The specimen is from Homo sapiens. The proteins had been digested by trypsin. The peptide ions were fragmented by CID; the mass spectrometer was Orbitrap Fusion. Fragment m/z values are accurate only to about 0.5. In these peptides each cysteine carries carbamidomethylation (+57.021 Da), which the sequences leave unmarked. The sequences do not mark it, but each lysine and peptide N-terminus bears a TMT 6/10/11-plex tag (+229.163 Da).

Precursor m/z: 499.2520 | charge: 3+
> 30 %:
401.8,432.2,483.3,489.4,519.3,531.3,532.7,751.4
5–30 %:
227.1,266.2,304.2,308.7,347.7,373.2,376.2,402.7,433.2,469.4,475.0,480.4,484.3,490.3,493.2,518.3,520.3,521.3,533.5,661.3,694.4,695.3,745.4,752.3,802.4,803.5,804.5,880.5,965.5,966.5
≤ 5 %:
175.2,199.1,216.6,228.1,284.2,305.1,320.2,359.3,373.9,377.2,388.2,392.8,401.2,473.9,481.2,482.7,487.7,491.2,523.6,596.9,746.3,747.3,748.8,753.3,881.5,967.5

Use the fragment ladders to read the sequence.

Precursor m/z = 499.2520, charge = 3+, neutral mass = 1494.734 Da.

y ions: C-terminus first, starting mass water plus a proton (19.018):
y1 175.2: +156.2 = R
y2 304.2: +129.0 = E
y3 432.2: +128.0 = Q
y4 531.3: +99.1 = V
y5 694.4: +163.1 = Y
y6 751.4: +57.0 = G
y7 880.5: +129.1 = E
Spacing between the final y ion and MH+: 615.2 = an unresolved gap

Here is the b series, read from the N-terminus and starting from a proton (1.007):
b2 388.2: +387.2 = a gap, perhaps A + S, or G + T, after taking off the terminal +229.16
b3 519.3: +131.1 = M
b5 745.4: +226.1 = a gap, perhaps E + P, or L/I + L/I
b6 802.4: +57.0 = G
b7 965.5: +163.1 = Y

From b 519.3, y 880.5 and the neutral mass: 96.9 = P

Combined: [387.2]MPEGYVQER. These steps give only the mass of each gap.

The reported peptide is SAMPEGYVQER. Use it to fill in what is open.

The gap of 387.2 is (+229.16)-SA, calculated 387.232.
Peptide mass: 1494.734 Da (calculated).

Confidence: 99%
Peak identities:
175.2	y1
216.6	y3^2+
266.2	y4^2+
304.2	y2
347.7	y5^2+
373.2	b5^2+
376.2	y6^2+
388.2	b2
401.8	b6^2+
432.2	y3
433.2	y3 isotope
480.4	y8-H2O^2+
483.3	b7^2+
489.4	y8^2+
519.3	b3
520.3	b3 isotope
531.3	y4
532.7	b8^2+
596.9	b9^2+
694.4	y5
695.3	y5 isotope
745.4	b5
746.3	b5 isotope
751.4	y6
752.3	y6 isotope
802.4	b6
803.5	b6 isotope
880.5	y7
881.5	y7 isotope
965.5	b7
966.5	b7 isotope